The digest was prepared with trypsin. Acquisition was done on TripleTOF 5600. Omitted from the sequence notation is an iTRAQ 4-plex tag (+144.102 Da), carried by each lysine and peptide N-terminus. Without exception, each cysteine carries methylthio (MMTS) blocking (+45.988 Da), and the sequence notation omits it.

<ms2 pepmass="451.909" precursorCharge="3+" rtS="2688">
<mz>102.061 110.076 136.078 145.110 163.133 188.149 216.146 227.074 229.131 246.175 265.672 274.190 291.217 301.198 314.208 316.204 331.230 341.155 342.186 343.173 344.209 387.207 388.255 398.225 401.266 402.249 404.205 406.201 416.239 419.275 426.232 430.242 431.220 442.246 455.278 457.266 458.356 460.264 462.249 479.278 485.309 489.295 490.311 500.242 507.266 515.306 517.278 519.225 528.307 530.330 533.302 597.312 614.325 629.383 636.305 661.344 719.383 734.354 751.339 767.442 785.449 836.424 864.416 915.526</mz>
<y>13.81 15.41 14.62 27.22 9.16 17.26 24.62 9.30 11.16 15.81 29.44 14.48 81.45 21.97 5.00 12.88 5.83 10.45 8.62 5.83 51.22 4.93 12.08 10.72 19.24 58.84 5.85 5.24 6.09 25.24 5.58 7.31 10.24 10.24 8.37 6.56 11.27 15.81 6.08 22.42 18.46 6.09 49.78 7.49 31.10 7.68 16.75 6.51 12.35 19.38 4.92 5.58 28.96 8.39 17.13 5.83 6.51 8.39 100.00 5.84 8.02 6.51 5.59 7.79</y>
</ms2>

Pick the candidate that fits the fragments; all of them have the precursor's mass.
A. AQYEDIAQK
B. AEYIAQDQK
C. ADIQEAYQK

Final answer: A, AQYEDIAQK.

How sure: 0.99
Fragment annotation: 136.078 (immonium Y), 145.110 (intact tag), 188.149 (a1), 216.146 (b1), 274.190 (y1-17), 291.217 (y1), 316.204 (a2), 344.209 (b2), 401.266 (y2-18), 402.249 (y2-17), 419.275 (y2), 479.278 (a3), 490.311 (y3), 507.266 (b3), 636.305 (b4), 751.339 (b5), 836.424 (a6), 864.416 (b6)